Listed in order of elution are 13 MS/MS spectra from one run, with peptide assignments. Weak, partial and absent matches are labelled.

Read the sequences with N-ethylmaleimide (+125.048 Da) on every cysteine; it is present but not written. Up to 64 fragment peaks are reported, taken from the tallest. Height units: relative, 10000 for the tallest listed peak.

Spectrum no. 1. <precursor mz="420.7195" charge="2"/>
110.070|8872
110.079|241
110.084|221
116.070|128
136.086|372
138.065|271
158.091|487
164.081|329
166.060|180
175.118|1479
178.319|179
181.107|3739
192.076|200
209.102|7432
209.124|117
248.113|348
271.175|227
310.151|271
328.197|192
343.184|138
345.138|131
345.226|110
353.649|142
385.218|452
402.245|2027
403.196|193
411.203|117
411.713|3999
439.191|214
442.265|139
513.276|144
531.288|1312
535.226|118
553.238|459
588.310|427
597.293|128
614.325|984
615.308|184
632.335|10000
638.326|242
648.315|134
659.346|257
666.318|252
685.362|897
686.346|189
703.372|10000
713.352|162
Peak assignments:
- 175.118: y1
- 345.226: y3
- 402.245: y4
- 531.288: y5
- 632.335: y6
- 703.372: y7
- 209.102: b2
- 310.151: b3
- 439.191: b4
- 553.238: b6
- 666.318: b7
- 158.091: y1-NH3
- 271.175: y2-NH3
- 328.197: y3-NH3
- 385.218: y4-NH3
- 513.276: y5-H2O
- 614.325: y6-H2O
- 615.308: y6-NH3
- 685.362: y7-H2O
- 686.346: y7-NH3
- 343.184: y7-H2O²⁺
- 535.226: b6-H2O
- 648.315: b7-H2O
- 181.107: a2
- 638.326: a7
- 411.713: precursor-H2O²⁺
- 345.138: internal TEGG
- 110.070: imm. H
Candidate sequences:
1. HATEGGIR (firm, 99%)

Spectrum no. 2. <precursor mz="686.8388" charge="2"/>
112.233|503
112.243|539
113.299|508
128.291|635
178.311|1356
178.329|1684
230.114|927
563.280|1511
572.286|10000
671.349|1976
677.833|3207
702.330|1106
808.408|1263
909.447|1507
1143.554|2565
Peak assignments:
- 671.349: y6
- 808.408: y7
- 909.447: y8
- 1143.554: y10
- 572.286: y10²⁺
- 230.114: b2
- 702.330: b6
- 563.280: y10-H2O²⁺
- 677.833: precursor-H2O²⁺
Candidate sequences:
1. TQPHTHPGDVQR (good, 90%)

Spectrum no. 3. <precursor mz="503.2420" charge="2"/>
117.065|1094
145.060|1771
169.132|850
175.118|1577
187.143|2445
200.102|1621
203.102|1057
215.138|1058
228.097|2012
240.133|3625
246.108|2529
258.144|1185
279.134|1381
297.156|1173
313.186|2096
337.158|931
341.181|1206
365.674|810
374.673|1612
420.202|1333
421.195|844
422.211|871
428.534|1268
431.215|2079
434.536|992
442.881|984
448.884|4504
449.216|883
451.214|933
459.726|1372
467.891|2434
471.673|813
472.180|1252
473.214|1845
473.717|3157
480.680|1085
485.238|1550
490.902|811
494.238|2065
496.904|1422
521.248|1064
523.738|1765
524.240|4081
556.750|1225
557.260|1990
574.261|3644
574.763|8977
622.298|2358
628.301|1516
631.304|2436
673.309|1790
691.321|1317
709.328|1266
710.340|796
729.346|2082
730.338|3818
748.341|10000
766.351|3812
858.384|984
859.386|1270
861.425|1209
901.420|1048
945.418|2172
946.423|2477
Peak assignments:
- 175.118: y1
- 521.248: y4
- 622.298: y5
- 691.321: y6
- 748.341: y7
- 374.673: y7²⁺
- 861.425: y8
- 431.215: y8²⁺
- 459.726: y9²⁺
- 145.060: b2
- 258.144: b3
- 485.238: b6
- 673.309: y6-H2O
- 337.158: y6-H2O²⁺
- 730.338: y7-H2O
- 365.674: y7-H2O²⁺
- 422.211: y8-H2O²⁺
- 901.420: y9-NH3
- 451.214: y9-NH3²⁺
- 240.133: b3-H2O
- 297.156: b4-H2O
- 117.065: a2
- 494.238: precursor-H2O²⁺
- 228.097: internal GS[-18.0106]T
- 341.181: internal LGS[-18.0106]T
Candidate sequences:
1. SGLGS[-18.0106]TNTMR (fair, 75%)

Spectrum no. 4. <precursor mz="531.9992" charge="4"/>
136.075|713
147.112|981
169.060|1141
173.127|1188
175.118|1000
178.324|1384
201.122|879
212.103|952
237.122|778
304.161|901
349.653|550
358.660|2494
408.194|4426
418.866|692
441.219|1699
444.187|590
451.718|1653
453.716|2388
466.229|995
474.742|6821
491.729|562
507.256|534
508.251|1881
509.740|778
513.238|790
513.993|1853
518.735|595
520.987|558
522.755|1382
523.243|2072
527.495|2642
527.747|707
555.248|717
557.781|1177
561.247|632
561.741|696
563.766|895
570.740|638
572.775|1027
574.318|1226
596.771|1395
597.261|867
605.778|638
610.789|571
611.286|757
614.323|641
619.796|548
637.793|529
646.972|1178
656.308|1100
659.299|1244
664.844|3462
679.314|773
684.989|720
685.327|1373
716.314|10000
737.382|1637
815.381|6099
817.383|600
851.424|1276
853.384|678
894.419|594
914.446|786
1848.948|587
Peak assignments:
- 175.118: y1
- 304.161: y2
- 441.219: y3
- 659.299: y5
- 716.314: y6
- 358.660: y6²⁺
- 815.381: y7
- 408.194: y7²⁺
- 914.446: y8
- 508.251: y9²⁺
- 572.775: y10²⁺
- 169.060: b2
- 513.238: b5
- 853.384: b8
- 349.653: y6-H2O²⁺
- 563.766: y10-H2O²⁺
- 597.261: b11-H2O²⁺
- 527.495: precursor-H2O⁴⁺
- 527.747: precursor-NH3⁴⁺
- 173.127: internal TV-CO
- 201.122: internal TV
- 212.103: internal PN
Candidate sequences:
1. AN[-17.0265]STRPNEQETVVGSMHER (tentative, 60%)
2. ANSTRPN[-17.0265]EQETVVGSMHER (speculative, 10%)
The doubt is over which residue is modified.

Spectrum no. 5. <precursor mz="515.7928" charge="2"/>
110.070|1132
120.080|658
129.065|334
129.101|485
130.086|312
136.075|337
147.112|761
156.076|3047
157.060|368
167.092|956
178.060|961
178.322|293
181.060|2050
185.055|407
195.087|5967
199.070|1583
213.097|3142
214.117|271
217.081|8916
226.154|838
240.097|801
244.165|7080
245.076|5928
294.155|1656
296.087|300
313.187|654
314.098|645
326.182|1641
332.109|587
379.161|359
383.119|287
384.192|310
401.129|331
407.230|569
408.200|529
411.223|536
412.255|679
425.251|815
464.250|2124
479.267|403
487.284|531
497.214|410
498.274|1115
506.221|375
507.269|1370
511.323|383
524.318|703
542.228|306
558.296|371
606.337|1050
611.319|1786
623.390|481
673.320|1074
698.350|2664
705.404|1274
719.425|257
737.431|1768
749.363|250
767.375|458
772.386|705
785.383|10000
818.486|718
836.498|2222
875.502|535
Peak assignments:
- 156.076: y1
- 213.097: y2
- 326.182: y3
- 425.251: y4
- 524.318: y5
- 623.390: y6
- 737.431: y7
- 836.498: y8
- 487.284: y9²⁺
- 195.087: b2
- 294.155: b3
- 408.200: b4
- 507.269: b5
- 606.337: b6
- 705.404: b7
- 818.486: b8
- 875.502: b9
- 167.092: a2
- 313.187: internal VNV
- 412.255: internal VNVV
- 110.070: imm. H
Candidate sequences:
1. GHVNVVVIGH (firm, 99%)

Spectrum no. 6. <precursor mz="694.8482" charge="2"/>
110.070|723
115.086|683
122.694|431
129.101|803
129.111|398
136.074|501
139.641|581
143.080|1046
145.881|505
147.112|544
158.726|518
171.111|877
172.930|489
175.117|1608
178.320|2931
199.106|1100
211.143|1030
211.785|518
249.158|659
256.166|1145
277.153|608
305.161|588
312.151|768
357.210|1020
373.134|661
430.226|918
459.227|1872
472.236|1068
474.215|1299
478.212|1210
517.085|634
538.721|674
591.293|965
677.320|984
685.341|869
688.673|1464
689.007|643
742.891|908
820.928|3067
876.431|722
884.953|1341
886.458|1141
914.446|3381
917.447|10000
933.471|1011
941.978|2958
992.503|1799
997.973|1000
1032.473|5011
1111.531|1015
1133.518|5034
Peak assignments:
- 147.112: y1
- 478.212: y4
- 591.293: y5
- 917.447: y8
- 459.227: y8²⁺
- 1032.473: y9
- 1133.518: y10
- 143.080: b2
- 256.166: b3
- 357.210: b4
- 472.236: b5
- 129.101: y1-H2O
- 115.086: a2
- 171.111: internal PT-CO
- 199.106: internal PT
Candidate sequences:
1. AALTDPTQLDSEK (firm, 99%)

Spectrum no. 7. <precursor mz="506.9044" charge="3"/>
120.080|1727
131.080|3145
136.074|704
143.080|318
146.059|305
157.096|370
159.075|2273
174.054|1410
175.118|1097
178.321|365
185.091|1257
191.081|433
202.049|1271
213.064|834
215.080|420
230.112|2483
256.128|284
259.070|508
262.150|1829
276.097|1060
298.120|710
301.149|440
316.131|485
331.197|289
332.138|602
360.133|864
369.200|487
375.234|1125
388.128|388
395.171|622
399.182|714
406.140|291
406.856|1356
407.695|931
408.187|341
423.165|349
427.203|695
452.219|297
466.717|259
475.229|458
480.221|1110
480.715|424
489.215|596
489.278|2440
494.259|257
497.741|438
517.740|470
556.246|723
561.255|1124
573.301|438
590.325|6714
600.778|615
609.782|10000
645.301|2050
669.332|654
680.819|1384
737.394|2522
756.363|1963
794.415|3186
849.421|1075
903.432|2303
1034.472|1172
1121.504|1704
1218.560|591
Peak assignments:
- 175.118: y1
- 427.203: y3
- 556.246: y4
- 669.332: y5
- 756.363: y6
- 903.432: y7
- 452.219: y7²⁺
- 1034.472: y8
- 517.740: y8²⁺
- 1121.504: y9
- 561.255: y9²⁺
- 1218.560: y10
- 609.782: y10²⁺
- 645.301: y11²⁺
- 680.819: y12²⁺
- 159.075: b2
- 230.112: b3
- 301.149: b4
- 600.778: y10-H2O²⁺
- 131.080: a2
- 143.080: internal AA
- 157.096: internal PS-CO
- 185.091: internal PS
- 256.128: internal APS
- 298.120: internal PSM-H2O
- 316.131: internal PSM
- 120.080: imm. F
Candidate sequences:
1. SAAAPSMFSLEHDR (firm, 99%)

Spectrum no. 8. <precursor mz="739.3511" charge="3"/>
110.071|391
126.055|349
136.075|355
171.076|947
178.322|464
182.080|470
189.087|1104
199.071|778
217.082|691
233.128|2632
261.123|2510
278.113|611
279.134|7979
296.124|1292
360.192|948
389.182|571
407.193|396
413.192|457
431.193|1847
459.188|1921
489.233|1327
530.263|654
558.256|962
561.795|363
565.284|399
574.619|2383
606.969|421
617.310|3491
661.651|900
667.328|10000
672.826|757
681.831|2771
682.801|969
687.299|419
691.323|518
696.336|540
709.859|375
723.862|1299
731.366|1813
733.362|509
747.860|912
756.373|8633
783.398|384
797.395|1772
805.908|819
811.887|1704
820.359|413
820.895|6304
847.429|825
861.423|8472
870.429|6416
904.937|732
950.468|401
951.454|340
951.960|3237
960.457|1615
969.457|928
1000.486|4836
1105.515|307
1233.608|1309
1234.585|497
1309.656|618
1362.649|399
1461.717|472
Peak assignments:
- 182.080: y1
- 279.134: y2
- 407.193: y3
- 691.323: y5
- 820.359: y6
- 756.373: y13²⁺
- 820.895: y14²⁺
- 870.429: y15²⁺
- 951.960: y16²⁺
- 1000.486: y17²⁺
- 667.328: y17³⁺
- 696.336: y18³⁺
- 217.082: b2
- 969.457: b17²⁺
- 261.123: y2-H2O
- 389.182: y3-H2O
- 747.860: y13-NH3²⁺
- 811.887: y14-H2O²⁺
- 861.423: y15-H2O²⁺
- 199.071: b2-H2O
- 296.124: b3-H2O
- 459.188: b4-H2O
- 558.256: b5-H2O
- 687.299: b6-H2O
- 960.457: b17-H2O²⁺
- 189.087: a2
- 360.192: internal PYV
- 413.192: internal HFQ
- 489.233: internal PYVE
- 110.071: imm. H
- 136.075: imm. Y
Candidate sequences:
1. ESPYVEPAGRNPVEHFQPY (firm, 99%)

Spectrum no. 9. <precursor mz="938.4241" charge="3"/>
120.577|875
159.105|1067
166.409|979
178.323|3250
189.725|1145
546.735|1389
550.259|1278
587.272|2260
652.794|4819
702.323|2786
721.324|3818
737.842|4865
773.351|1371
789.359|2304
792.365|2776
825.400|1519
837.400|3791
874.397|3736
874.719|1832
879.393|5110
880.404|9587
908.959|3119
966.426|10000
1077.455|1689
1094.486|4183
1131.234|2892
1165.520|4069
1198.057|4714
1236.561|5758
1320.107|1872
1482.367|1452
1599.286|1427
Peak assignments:
- 550.259: y4
- 721.324: y6
- 792.365: y7
- 879.393: y8
- 966.426: y9
- 1094.486: y10
- 1165.520: y11
- 1236.561: y12
- 1198.057: y22²⁺
- 1320.107: y24²⁺
- 880.404: y24³⁺
- 789.359: b14²⁺
- 1077.455: y10-NH3
Candidate sequences:
1. SSPM[+15.9949]GELFRPDNMVAAQSSAGNNW[+31.9898]AK (speculative, 35%)

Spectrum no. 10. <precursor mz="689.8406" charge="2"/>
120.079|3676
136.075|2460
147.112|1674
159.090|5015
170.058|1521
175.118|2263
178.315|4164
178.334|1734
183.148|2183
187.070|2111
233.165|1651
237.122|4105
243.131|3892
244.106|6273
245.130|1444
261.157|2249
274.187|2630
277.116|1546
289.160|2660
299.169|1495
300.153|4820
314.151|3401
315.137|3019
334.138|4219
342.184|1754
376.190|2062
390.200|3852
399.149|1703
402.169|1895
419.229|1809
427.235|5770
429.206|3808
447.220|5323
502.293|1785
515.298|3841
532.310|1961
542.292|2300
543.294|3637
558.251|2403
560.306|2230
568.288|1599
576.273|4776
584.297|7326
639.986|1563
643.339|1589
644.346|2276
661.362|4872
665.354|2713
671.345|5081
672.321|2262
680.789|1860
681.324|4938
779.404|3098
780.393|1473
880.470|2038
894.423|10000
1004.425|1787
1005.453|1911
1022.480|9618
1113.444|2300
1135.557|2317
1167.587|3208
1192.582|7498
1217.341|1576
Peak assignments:
- 175.118: y1
- 274.187: y2
- 502.293: y4
- 665.354: y5
- 779.404: y6
- 390.200: y6²⁺
- 894.423: y7
- 1022.480: y8
- 1135.557: y9
- 568.288: y9²⁺
- 1192.582: y10
- 244.106: b2
- 1005.453: y8-NH3
- 681.324: precursor-NH3²⁺
- 299.169: internal GIQ
- 136.075: imm. Y
- 159.090: imm. W
Candidate sequences:
1. WGIQDNYEVVR (firm, 99%)

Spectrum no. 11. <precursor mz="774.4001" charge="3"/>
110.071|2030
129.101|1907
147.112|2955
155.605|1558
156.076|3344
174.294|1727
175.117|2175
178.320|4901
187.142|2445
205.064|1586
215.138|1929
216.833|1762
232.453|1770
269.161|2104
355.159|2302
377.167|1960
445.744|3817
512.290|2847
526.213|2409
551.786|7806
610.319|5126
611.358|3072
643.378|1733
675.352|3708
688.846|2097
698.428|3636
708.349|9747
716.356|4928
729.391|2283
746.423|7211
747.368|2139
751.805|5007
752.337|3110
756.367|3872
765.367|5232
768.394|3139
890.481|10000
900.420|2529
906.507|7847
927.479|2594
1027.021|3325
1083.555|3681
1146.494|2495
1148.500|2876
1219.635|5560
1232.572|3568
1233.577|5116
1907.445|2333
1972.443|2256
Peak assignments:
- 156.076: y1
- 269.161: y2
- 906.507: y8
- 1219.635: y11
- 610.319: y11²⁺
- 716.356: y13²⁺
- 890.481: b8
- 445.744: b8²⁺
- 551.786: b10²⁺
- 708.349: b13²⁺
- 927.479: b17²⁺
- 1027.021: b19²⁺
- 1083.555: b20²⁺
- 768.394: precursor-H2O³⁺
- 526.213: internal PDPTD
- 110.071: imm. H
Candidate sequences:
1. TPTTRPHVPDPTDPEVLAQLH (good, 90%)

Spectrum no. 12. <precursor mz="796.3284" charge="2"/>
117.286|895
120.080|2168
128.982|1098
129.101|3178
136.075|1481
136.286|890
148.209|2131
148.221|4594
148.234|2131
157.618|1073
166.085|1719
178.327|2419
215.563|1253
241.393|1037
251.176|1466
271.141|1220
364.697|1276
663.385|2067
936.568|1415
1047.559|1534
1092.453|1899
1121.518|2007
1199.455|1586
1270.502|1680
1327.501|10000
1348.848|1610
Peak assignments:
- 166.085: y1
- 1199.455: b9
- 1270.502: b10
- 1327.501: b11
- 120.080: imm. F
Candidate sequences:
1. RECPSDTCGAGVF (fair, 75%)

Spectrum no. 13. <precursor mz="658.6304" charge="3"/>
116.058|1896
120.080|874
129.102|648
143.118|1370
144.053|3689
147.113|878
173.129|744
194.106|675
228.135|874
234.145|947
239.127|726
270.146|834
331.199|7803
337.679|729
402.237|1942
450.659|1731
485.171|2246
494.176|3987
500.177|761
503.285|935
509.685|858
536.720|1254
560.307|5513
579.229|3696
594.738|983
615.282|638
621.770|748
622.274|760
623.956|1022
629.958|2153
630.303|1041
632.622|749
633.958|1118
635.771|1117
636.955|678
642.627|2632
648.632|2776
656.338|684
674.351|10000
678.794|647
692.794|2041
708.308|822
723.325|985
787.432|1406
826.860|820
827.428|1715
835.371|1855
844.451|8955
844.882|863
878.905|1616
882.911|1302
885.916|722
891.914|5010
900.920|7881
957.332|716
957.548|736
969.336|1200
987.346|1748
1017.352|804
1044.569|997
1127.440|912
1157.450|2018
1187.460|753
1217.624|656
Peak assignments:
- 147.113: y1
- 234.145: y2
- 331.199: y3
- 402.237: y4
- 503.285: y5
- 560.307: y6
- 674.351: y7
- 337.679: y7²⁺
- 787.432: y8
- 844.451: y9
- 957.548: y10
- 1044.569: y11
- 1017.352: b9
- 1187.460: b11
- 129.102: y1-H2O
- 656.338: y7-H2O
- 827.428: y9-NH3
- 678.794: y13-NH3²⁺
- 270.146: b3-H2O
- 228.135: internal IN
- 120.080: imm. F
Candidate sequences:
1. SSINQAFESLGLNGTAPSK and an iron(III) ion in place of three protons (+52.911 Da), position not fixed by the fragments (good, 90%)

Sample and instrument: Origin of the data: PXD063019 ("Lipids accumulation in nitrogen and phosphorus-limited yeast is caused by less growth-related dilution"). The study covers Yarrowia lipolytica and Rhodotorula toruloides. Experimental condition: strain: IFO0880; material: cells; method: label-free data-dependent acquisition, Orbitrap Fusion Lumos. Peptides were generated by digestion with trypsin. Fragmentation used: HCD.